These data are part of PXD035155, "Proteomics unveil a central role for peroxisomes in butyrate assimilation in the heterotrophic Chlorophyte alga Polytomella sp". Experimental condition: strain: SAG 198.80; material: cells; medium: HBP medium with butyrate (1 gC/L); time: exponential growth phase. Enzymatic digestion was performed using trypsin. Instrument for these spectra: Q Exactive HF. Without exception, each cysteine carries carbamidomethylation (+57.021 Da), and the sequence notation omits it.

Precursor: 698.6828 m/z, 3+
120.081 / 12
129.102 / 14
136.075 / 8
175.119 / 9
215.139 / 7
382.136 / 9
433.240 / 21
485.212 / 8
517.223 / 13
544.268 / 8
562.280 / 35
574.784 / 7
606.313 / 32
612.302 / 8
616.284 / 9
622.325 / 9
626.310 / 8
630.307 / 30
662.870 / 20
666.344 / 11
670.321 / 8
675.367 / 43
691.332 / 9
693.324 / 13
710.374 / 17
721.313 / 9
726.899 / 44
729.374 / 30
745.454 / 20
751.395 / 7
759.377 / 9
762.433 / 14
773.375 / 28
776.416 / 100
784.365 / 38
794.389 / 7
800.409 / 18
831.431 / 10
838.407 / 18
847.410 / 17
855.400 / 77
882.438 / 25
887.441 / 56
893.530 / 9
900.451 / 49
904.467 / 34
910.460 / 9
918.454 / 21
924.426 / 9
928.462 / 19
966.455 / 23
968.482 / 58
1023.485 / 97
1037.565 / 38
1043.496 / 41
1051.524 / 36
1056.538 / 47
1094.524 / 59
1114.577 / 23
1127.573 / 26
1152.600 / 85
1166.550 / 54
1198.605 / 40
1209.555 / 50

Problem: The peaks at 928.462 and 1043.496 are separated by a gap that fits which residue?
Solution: The residue matching the gap of 115.034 is aspartate (D), residue mass 115.027.

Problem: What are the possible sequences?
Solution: LKDASDVAQDFQTLESAQK
Est. probability: 0.99
Runners-up: none close

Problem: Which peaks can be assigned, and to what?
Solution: 120.081 (F immonium); 129.102 (y1-H2O+); 433.240 (y4+); 544.268 (y5-H2O+); 562.280 (y5+); 574.784 (y10-H2O++); 612.302 (b6-H2O+); 630.307 (b6+); 675.367 (y6+); 729.374 (b7+); 759.377 (y7-NH3+); 776.416 (y7+); 800.409 (b8+); 887.441 (y8-NH3+); 904.467 (y8+); 910.460 (b9-H2O+); 928.462 (b9+); 1043.496 (b10+); 1051.524 (y9+); 1166.550 (y10+)

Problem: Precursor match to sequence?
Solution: Compared with the calculated m/z (698.6832), the error amounts to -0.5 ppm.

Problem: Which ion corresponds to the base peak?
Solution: m/z 776.416 is assigned as y7+, that is, the last 7 residues (TLESAQK), charge 1+.